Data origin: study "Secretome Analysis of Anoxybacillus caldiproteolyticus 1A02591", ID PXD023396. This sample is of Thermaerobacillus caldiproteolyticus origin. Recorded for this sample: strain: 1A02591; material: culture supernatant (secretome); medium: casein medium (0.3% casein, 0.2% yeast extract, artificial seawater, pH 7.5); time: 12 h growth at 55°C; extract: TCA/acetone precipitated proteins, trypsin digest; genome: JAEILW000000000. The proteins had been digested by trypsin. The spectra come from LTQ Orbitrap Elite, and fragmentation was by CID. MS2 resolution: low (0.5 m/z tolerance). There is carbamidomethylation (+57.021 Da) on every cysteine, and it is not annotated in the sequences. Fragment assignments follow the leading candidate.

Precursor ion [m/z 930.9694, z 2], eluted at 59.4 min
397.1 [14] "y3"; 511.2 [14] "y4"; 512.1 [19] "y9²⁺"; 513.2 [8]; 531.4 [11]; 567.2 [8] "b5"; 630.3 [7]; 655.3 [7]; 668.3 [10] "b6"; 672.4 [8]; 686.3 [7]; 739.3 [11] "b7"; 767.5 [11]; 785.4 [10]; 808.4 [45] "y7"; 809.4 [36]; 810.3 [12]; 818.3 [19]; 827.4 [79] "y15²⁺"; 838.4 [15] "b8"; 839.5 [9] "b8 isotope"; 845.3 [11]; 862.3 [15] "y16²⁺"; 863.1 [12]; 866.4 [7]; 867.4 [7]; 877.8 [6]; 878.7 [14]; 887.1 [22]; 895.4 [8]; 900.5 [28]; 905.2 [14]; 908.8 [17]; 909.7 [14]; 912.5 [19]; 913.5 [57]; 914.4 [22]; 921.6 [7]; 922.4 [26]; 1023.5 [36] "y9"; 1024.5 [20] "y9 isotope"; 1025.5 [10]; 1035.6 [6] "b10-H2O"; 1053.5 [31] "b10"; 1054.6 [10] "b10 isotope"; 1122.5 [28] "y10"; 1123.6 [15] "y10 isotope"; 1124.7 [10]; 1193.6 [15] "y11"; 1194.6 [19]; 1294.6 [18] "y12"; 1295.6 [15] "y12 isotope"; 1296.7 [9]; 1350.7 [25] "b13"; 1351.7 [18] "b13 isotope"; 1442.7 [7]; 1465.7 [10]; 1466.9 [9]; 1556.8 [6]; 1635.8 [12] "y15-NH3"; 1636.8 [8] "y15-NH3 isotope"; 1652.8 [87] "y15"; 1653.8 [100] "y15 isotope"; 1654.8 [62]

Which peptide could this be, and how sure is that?
HAPNFTAVTNPTVNSYK [99%]

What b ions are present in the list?
b5, b6, b7, b8, b10 and b13.